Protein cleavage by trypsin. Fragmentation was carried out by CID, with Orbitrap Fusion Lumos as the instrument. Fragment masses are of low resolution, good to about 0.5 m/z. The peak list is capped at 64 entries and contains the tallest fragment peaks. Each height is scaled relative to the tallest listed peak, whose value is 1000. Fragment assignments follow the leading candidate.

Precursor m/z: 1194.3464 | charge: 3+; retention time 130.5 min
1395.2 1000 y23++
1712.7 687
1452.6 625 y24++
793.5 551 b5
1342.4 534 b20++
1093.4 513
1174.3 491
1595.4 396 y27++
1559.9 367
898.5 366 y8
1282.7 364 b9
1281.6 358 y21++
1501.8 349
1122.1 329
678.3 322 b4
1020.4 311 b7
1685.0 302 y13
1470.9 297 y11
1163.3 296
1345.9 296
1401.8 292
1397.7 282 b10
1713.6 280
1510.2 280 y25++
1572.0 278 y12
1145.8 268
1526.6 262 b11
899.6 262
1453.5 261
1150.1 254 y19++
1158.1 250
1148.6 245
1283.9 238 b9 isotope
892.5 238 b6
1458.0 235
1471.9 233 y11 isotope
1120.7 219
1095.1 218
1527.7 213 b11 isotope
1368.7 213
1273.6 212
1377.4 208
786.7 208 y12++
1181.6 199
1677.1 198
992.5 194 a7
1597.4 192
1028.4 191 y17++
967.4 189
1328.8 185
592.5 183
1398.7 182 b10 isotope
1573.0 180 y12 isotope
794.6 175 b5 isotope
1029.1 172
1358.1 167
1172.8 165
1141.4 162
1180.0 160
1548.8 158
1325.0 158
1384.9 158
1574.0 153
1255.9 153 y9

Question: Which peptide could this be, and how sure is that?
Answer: [TMT6plex]-YAVDDVQYVDEIASVLTSQK[TMT6plex]PSVLLTLR
Match probability: 99%

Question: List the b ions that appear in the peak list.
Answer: b4, b5, b6, b7, b9, b10, b11 and b20.

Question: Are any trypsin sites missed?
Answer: No missed sites.

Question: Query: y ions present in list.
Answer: y8, y9, y11, y12, y13, y17, y19, y21, y23, y24, y25 and y27.